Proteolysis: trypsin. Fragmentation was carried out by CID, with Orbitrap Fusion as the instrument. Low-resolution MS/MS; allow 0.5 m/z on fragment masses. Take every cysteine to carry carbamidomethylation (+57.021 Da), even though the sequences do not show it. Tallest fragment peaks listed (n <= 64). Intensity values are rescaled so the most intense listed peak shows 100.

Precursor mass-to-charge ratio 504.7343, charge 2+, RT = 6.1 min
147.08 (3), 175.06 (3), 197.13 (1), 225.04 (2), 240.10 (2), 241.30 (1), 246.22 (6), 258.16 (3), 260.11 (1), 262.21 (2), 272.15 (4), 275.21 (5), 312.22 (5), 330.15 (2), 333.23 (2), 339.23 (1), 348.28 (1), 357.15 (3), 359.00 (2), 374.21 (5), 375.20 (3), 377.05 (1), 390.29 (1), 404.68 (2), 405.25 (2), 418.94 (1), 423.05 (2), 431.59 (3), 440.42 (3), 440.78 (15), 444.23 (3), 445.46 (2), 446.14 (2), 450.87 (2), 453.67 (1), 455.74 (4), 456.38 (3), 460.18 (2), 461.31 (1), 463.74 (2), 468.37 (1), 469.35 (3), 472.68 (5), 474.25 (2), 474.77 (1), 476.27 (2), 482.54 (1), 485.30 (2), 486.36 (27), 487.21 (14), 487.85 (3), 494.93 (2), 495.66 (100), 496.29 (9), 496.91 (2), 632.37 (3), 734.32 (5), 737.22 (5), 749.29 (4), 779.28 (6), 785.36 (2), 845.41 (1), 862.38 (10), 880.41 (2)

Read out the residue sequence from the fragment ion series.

The precursor, m/z 504.7343 with charge state 2+, has neutral mass 1007.454 Da.

y series | from C-terminus | start H2O + H+ (19.018):
y1 147.08: +128.06 = K/Q
y2 275.21: +128.13 = K/Q
y3 374.21: +99.00 = V
y5 632.37: +258.16 = a mass that would fit E + E
y6 779.28: +146.91 = a mass that would fit F, or M(+15.99)
y7 880.41: +101.13 = T
Gap between the last y ion and the whole peptide (MH+): 128.05 = a gap that may be K/Q, or A + G (this step gives no order)

Take a proton (1.007) as the start and read the b series from the N-terminus:
b ion 734.32: +733.31 = a gap, not read here
b ion 862.38: +128.06 = K/Q
The last b ion falls 128.07 short of MH+ minus water, which corresponds to K/Q

Putting the steps together: {128.05}T{146.91}{258.16}V(K/Q)(K/Q). This is not a full sequence.

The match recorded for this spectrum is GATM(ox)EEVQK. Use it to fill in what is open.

Gap 128.05 -> GA (128.059)
Gap 146.91 -> M(ox) (147.035)
Gap 258.16 -> EE (258.085)
The whole peptide comes to 1007.459 Da, against 1007.454 measured.

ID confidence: 99%
Marked peaks:
m/z 147.08: y1
m/z 275.21: y2
m/z 374.21: y3
m/z 632.37: y5
m/z 779.28: y6
m/z 880.41: y7
m/z 440.78: y7++
m/z 734.32: b7
m/z 862.38: b8
m/z 258.16: y2-NH3
m/z 357.15: y3-NH3
m/z 486.36: y4-NH3
m/z 495.66: parent-H2O++